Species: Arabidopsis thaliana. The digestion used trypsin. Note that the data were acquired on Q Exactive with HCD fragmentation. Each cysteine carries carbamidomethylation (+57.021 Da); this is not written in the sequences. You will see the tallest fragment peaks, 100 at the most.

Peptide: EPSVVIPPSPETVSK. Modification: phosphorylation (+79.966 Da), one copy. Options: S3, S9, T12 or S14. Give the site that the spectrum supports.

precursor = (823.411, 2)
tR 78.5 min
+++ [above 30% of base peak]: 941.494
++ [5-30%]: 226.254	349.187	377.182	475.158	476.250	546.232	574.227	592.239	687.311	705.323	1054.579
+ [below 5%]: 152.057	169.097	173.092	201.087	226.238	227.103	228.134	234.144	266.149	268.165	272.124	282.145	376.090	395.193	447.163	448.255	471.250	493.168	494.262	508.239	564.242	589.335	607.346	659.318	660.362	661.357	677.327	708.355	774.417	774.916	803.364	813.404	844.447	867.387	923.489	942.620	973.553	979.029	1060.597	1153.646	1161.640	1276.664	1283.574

Modification site S3, peptide EPS[Phospho]VVIPPSPETVSK. The site that agrees with b_6 at 705.323, y_9 at 941.494 and y_10 at 1054.579 is S3 and not S9. The assignment to S3 agrees with b_6 at 705.323, y_9 at 941.494 and y_10 at 1054.579, while the assignment to T12 does not. Fits S3, not S14: b_6 at 705.323, y_9 at 941.494 and y_10 at 1054.579.

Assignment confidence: confident, 99%
What each peak is: 234.14 is y_2; 660.36 is y_6; 844.45 is y_8; 941.49 is y_9; 471.25 is y_9++; 1054.58 is y_10; 1153.65 is y_11; 227.10 is b_2; 493.17 is b_4; 592.24 is b_5; 705.32 is b_6; 923.49 is y_9-H2O; 376.09 is b_3-H2O; 395.19 is b_4-H3PO4; 475.16 is b_4-H2O; 494.26 is b_5-H3PO4; 574.23 is b_5-H2O; 607.35 is b_6-H3PO4; 687.31 is b_6-H2O; 564.24 is a_5; 677.33 is a_6; 774.42 is precursor-H3PO4++; 282.15 is internal PPS; 508.24 is internal PPSPE; 774.92 is precursor-H3PO4++ iso1